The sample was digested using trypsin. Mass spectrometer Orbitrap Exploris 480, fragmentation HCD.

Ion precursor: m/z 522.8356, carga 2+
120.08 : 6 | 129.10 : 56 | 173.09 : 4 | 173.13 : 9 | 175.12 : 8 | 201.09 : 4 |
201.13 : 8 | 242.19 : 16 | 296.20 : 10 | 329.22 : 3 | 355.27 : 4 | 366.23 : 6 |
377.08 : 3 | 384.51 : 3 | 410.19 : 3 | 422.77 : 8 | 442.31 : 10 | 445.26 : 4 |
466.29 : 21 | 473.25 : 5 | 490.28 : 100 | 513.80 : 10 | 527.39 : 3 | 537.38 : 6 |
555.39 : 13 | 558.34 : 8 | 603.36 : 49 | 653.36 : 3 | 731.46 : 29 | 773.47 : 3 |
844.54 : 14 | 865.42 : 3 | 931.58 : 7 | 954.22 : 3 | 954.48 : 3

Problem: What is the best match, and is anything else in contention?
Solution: LSLKIPFAR - near certain

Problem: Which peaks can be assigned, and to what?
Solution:
120.08  immonium F
173.13  a2
175.12  y1
201.13  b2
242.19  int(LK)
296.20  b3-H2O
355.27  int(LKI)
366.23  y6^2+
422.77  y7^2+
442.31  b4
466.29  y8^2+
473.25  y4-NH3
490.28  y4
537.38  b5-H2O
555.39  b5
603.36  y5
731.46  y6
844.54  y7
931.58  y8

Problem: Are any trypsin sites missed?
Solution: Missed cleavage count: 1; located after K4.

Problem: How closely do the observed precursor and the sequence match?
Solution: The m/z should be 522.8319 in theory, so the error is +7.2 ppm.

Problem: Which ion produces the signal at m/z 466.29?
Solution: The ion observed at m/z 466.29 is y8^2+. It represents the last 8 residues (SLKIPFAR), charge 2+.